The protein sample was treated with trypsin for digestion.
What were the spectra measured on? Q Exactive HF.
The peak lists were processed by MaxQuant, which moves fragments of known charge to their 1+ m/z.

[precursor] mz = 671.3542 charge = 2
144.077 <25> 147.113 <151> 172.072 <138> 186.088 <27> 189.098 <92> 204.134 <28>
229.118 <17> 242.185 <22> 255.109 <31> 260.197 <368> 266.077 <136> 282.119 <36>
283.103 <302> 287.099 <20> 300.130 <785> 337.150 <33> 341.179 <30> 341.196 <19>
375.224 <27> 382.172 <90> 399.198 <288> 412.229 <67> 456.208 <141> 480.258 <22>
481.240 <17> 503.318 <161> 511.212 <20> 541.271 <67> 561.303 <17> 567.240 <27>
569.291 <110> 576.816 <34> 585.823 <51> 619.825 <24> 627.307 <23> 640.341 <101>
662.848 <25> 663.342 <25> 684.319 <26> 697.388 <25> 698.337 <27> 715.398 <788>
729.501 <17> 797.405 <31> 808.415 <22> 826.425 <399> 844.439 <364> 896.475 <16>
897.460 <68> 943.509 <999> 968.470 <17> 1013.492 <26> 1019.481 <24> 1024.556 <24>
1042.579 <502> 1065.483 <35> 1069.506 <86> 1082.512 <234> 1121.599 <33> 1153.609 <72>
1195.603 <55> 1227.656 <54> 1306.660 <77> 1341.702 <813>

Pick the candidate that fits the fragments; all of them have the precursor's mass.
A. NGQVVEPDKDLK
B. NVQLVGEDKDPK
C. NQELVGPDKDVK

A, that is, NGQVVEPDKDLK.

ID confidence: secure, 99%
Annotated peaks: a2 (144.077), y1 (147.113), b2 (172.072), internal GQ (186.088), internal VE (229.118), y2-H2O (242.185), y2 (260.197), b3-H2O (282.119), b3-NH3 (283.103), b3 (300.130), internal PDK (341.179), y3 (375.224), b4-NH3 (382.172), b4 (399.198), internal PDKD (456.208), b5-H2O (480.258), b5-NH3 (481.240), y4 (503.318), internal PDKDL (569.291), y10-H2O 2+ (576.816), y10 2+ (585.823), b6 (627.307), y6-H2O (697.388), y6 (715.398), y7-H2O (826.425), y7 (844.439), y8 (943.509), y9 (1042.579), b10-NH3 (1065.483), b10 (1082.512), y10-NH3 (1153.609), b11 (1195.603), y11 (1227.656), p (1341.702)